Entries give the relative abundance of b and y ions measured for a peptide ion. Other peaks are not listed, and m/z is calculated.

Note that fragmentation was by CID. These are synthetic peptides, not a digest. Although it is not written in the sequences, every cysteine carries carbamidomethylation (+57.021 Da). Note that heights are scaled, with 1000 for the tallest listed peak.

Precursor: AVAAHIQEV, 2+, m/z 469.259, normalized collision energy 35
peak 171.113 I=238 "b2"
peak 242.150 I=61 "b3"
peak 247.129 I=221 "y2"
peak 282.169 I=5 "b6^2"
peak 313.169 I=15 "y5^2"
peak 313.187 I=15 "b4"
peak 346.198 I=48 "b7^2"
peak 348.687 I=1 "y6^2"
peak 375.187 I=105 "y3"
peak 384.206 I=64 "y7^2"
peak 410.719 I=1000 "b8^2"
peak 433.740 I=21 "y8^2"
peak 450.246 I=63 "b5"
peak 488.271 I=31 "y4"
peak 563.330 I=108 "b6"
peak 625.330 I=37 "y5"
peak 691.389 I=878 "b7"
peak 696.367 I=89 "y6"
peak 767.405 I=890 "y7"
peak 820.431 I=692 "b8"
peak 866.473 I=5 "y8"

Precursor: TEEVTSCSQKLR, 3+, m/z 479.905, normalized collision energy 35
peak 144.605 I=1 "y2^2"
peak 175.119 I=20 "y1"
peak 208.653 I=3 "y3^2"
peak 231.098 I=1000 "b2"
peak 288.203 I=23 "y2"
peak 316.198 I=17 "y5^2"
peak 360.140 I=290 "b3"
peak 396.213 I=91 "y6^2"
peak 416.298 I=35 "y3"
peak 439.729 I=396 "y7^2"
peak 459.209 I=264 "b4"
peak 539.787 I=20 "y9^2"
peak 544.357 I=16 "y4"
peak 560.256 I=34 "b5"
peak 575.756 I=3 "b10^2"
peak 604.309 I=62 "y10^2"
peak 631.389 I=33 "y5"
peak 632.298 I=20 "b11^2"
peak 647.288 I=14 "b6"
peak 668.830 I=457 "y11^2"
peak 791.419 I=17 "y6"
peak 807.319 I=4 "b7"
peak 878.451 I=19 "y7"
peak 979.499 I=12 "y8"
peak 1022.410 I=1 "b9"
peak 1078.567 I=1 "y9"
peak 1150.505 I=1 "b10"
peak 1263.589 I=1 "b11"

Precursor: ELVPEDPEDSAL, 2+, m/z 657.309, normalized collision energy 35
peak 203.139 I=15 "y2"
peak 243.134 I=263 "b2"
peak 290.171 I=9 "y3"
peak 342.202 I=394 "b3"
peak 405.198 I=26 "y4"
peak 439.255 I=12 "b4"
peak 534.241 I=116 "y5"
peak 568.298 I=153 "b5"
peak 631.293 I=238 "y6"
peak 683.325 I=162 "b6"
peak 746.320 I=131 "y7"
peak 780.377 I=14 "b7"
peak 875.363 I=8 "y8"
peak 909.420 I=13 "b8"
peak 972.416 I=1000 "y9"
peak 1024.447 I=35 "b9"
peak 1071.484 I=47 "y10"
peak 1111.479 I=46 "b10"
peak 1182.516 I=119 "b11"
peak 1184.568 I=21 "y11"

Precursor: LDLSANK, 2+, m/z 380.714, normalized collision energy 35
peak 147.113 I=10 "y1"
peak 210.116 I=1 "y4^2"
peak 229.118 I=499 "b2"
peak 261.156 I=20 "y2"
peak 266.658 I=15 "y5^2"
peak 324.172 I=2 "y6^2"
peak 332.193 I=94 "y3"
peak 342.202 I=112 "b3"
peak 419.225 I=298 "y4"
peak 429.234 I=30 "b4"
peak 500.271 I=8 "b5"
peak 532.309 I=1000 "y5"
peak 614.314 I=11 "b6"
peak 647.336 I=179 "y6"

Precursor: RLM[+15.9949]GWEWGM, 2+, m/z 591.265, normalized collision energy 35
peak 207.080 I=284 "y2"
peak 270.192 I=38 "b2"
peak 393.159 I=554 "y3"
peak 395.189 I=24 "b6^2"
peak 417.228 I=116 "b3"
peak 474.249 I=133 "b4"
peak 488.229 I=209 "b7^2"
peak 516.740 I=547 "b8^2"
peak 522.202 I=388 "y4"
peak 660.329 I=662 "b5"
peak 708.281 I=31 "y5"
peak 765.302 I=79 "y6"
peak 789.371 I=999 "b6"
peak 912.338 I=53 "y7"
peak 975.451 I=1000 "b7"
peak 1025.422 I=3 "y8"
peak 1032.472 I=376 "b8"

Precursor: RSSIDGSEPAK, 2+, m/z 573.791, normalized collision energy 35
peak 218.150 I=29 "y2"
peak 244.140 I=51 "b2"
peak 266.142 I=4 "y5^2"
peak 280.145 I=10 "b5^2"
peak 294.653 I=16 "y6^2"
peak 308.656 I=7 "b6^2"
peak 315.203 I=457 "y3"
peak 331.172 I=25 "b3"
peak 352.167 I=12 "y7^2"
peak 352.172 I=12 "b7^2"
peak 408.709 I=43 "y8^2"
peak 416.693 I=45 "b8^2"
peak 444.245 I=70 "y4"
peak 444.257 I=70 "b4"
peak 452.225 I=26 "y9^2"
peak 465.220 I=71 "b9^2"
peak 495.741 I=127 "y10^2"
peak 500.738 I=86 "b10^2"
peak 531.277 I=126 "y5"
peak 559.283 I=863 "b5"
peak 588.299 I=368 "y6"
peak 616.305 I=63 "b6"
peak 703.326 I=135 "y7"
peak 703.337 I=135 "b7"
peak 816.410 I=26 "y8"
peak 832.380 I=1000 "b8"
peak 903.442 I=44 "y9"
peak 929.432 I=36 "b9"
peak 990.474 I=76 "y10"
peak 1000.469 I=328 "b10"

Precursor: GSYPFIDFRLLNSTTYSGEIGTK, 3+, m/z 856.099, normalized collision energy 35
peak 248.160 I=8 "y2"
peak 305.182 I=33 "y3"
peak 308.124 I=22 "b3"
peak 346.185 I=36 "y7^2"
peak 405.177 I=19 "b4"
peak 418.266 I=49 "y4"
peak 478.240 I=30 "y9^2"
peak 542.267 I=47 "b9^2"
peak 547.309 I=52 "y5"
peak 552.245 I=58 "b5"
peak 572.280 I=25 "y11^2"
peak 598.809 I=101 "b10^2"
peak 604.330 I=223 "y6"
peak 629.302 I=79 "y12^2"
peak 655.351 I=177 "b11^2"
peak 665.329 I=105 "b6"
peak 685.844 I=114 "y13^2"
peak 691.362 I=361 "y7"
peak 712.372 I=143 "b12^2"
peak 742.386 I=238 "y14^2"
peak 780.356 I=115 "b7"
peak 806.412 I=203 "b14^2"
peak 820.436 I=313 "y15^2"
peak 893.970 I=128 "y16^2"
peak 927.425 I=58 "b8"
peak 938.467 I=103 "b16^2"
peak 951.484 I=446 "y17^2"
peak 955.473 I=320 "y9"
peak 981.983 I=172 "b17^2"
peak 1008.026 I=124 "y18^2"
peak 1056.521 I=83 "y10"
peak 1081.560 I=233 "y19^2"
peak 1083.526 I=57 "b9"
peak 1130.086 I=1000 "y20^2"
peak 1143.553 I=127 "y11"
peak 1160.068 I=55 "b21^2"
peak 1196.610 I=82 "b10"
peak 1210.592 I=64 "b22^2"
peak 1211.618 I=74 "y21^2"
peak 1257.596 I=139 "y12"
peak 1309.694 I=69 "b11"
peak 1370.680 I=27 "y13"
peak 1423.737 I=25 "b12"
peak 1510.769 I=4 "b13"
peak 1611.817 I=8 "b14"
peak 1875.928 I=3 "b16"

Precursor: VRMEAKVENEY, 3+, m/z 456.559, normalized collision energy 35
peak 182.081 I=116 "y1"
peak 194.112 I=1 "b3^2"
peak 256.177 I=3 "b2"
peak 258.634 I=1 "b4^2"
peak 294.152 I=4 "b5^2"
peak 311.124 I=6 "y2"
peak 358.200 I=9 "b6^2"
peak 387.217 I=9 "b3"
peak 407.734 I=9 "b7^2"
peak 425.167 I=13 "y3"
peak 426.709 I=5 "y7^2"
peak 472.255 I=54 "b8^2"
peak 491.230 I=1 "y8^2"
peak 516.260 I=12 "b4"
peak 529.277 I=28 "b9^2"
peak 554.209 I=2 "y4"
peak 587.297 I=6 "b5"
peak 593.798 I=1000 "b10^2"
peak 653.278 I=4 "y5"
peak 715.392 I=2 "b6"
peak 781.373 I=1 "y6"
peak 814.460 I=10 "b7"
peak 852.410 I=1 "y7"
peak 943.503 I=1 "b8"
peak 1057.546 I=1 "b9"

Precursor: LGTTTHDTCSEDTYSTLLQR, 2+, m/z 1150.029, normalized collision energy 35
peak 373.208 I=8 "b4"
peak 416.262 I=143 "y3"
peak 474.256 I=16 "b5"
peak 529.346 I=91 "y4"
peak 537.730 I=5 "b10^2"
peak 602.251 I=16 "b11^2"
peak 611.315 I=130 "b6"
peak 613.307 I=23 "y10^2"
peak 630.393 I=177 "y5"
peak 717.425 I=496 "y6"
peak 726.342 I=294 "b7"
peak 787.362 I=4 "y13^2"
peak 827.389 I=166 "b8"
peak 880.489 I=286 "y7"
peak 913.405 I=507 "y15^2"
peak 942.402 I=14 "b17^2"
peak 963.929 I=257 "y16^2"
peak 981.536 I=1000 "y8"
peak 987.420 I=216 "b9"
peak 998.944 I=25 "b18^2"
peak 1014.452 I=214 "y17^2"
peak 1062.973 I=70 "b19^2"
peak 1064.976 I=245 "y18^2"
peak 1074.452 I=222 "b10"
peak 1093.487 I=170 "y19^2"
peak 1096.563 I=521 "y9"
peak 1203.495 I=143 "b11"
peak 1225.606 I=185 "y10"
peak 1312.638 I=601 "y11"
peak 1318.522 I=699 "b12"
peak 1419.569 I=77 "b13"
peak 1472.669 I=549 "y12"
peak 1573.716 I=947 "y13"
peak 1582.633 I=203 "b14"
peak 1669.665 I=103 "b15"
peak 1688.743 I=792 "y14"
peak 1770.712 I=55 "b16"
peak 1825.802 I=321 "y15"
peak 1883.796 I=104 "b17"
peak 1926.850 I=56 "y16"
peak 1996.880 I=158 "b18"

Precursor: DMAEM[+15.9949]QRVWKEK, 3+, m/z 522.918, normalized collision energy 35
peak 147.113 I=1 "y1"
peak 247.075 I=96 "b2"
peak 276.155 I=5 "y2"
peak 295.668 I=2 "y4^2"
peak 318.112 I=21 "b3"
peak 345.203 I=3 "y5^2"
peak 404.250 I=5 "y3"
peak 423.253 I=12 "y6^2"
peak 439.678 I=14 "b7^2"
peak 447.154 I=9 "b4"
peak 487.283 I=39 "y7^2"
peak 489.213 I=15 "b8^2"
peak 560.800 I=56 "y8^2"
peak 582.252 I=3 "b9^2"
peak 590.330 I=20 "y4"
peak 594.190 I=6 "b5"
peak 625.322 I=189 "y9^2"
peak 646.300 I=3 "b10^2"
peak 660.840 I=1000 "y10^2"
peak 689.398 I=16 "y5"
peak 710.821 I=21 "b11^2"
peak 722.248 I=4 "b6"
peak 726.360 I=8 "y11^2"
peak 845.499 I=3 "y6"
peak 878.349 I=2 "b7"
peak 977.418 I=1 "b8"
peak 1163.497 I=1 "b9"

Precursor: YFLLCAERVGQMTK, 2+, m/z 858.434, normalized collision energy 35
peak 248.160 I=27 "y2"
peak 311.139 I=267 "b2"
peak 379.201 I=177 "y3"
peak 410.229 I=19 "y7^2"
peak 424.223 I=217 "b3"
peak 474.750 I=6 "y8^2"
peak 507.260 I=57 "y4"
peak 510.269 I=48 "y9^2"
peak 527.263 I=23 "b8^2"
peak 537.307 I=69 "b4"
peak 564.281 I=387 "y5"
peak 576.797 I=115 "b9^2"
peak 590.284 I=117 "y10^2"
peak 605.308 I=117 "b10^2"
peak 646.826 I=346 "y11^2"
peak 663.349 I=1000 "y6"
peak 669.337 I=154 "b11^2"
peak 697.338 I=73 "b5"
peak 703.368 I=573 "y12^2"
peak 768.375 I=100 "b6"
peak 776.902 I=210 "y13^2"
peak 785.381 I=287 "b13^2"
peak 819.451 I=455 "y7"
peak 897.417 I=51 "b7"
peak 948.493 I=252 "y8"
peak 1019.530 I=376 "y9"
peak 1053.519 I=683 "b8"
peak 1152.587 I=347 "b9"
peak 1179.561 I=848 "y10"
peak 1209.609 I=182 "b10"
peak 1292.645 I=324 "y11"
peak 1337.667 I=336 "b11"
peak 1405.729 I=142 "y12"
peak 1468.708 I=318 "b12"
peak 1552.797 I=41 "y13"
peak 1569.755 I=176 "b13"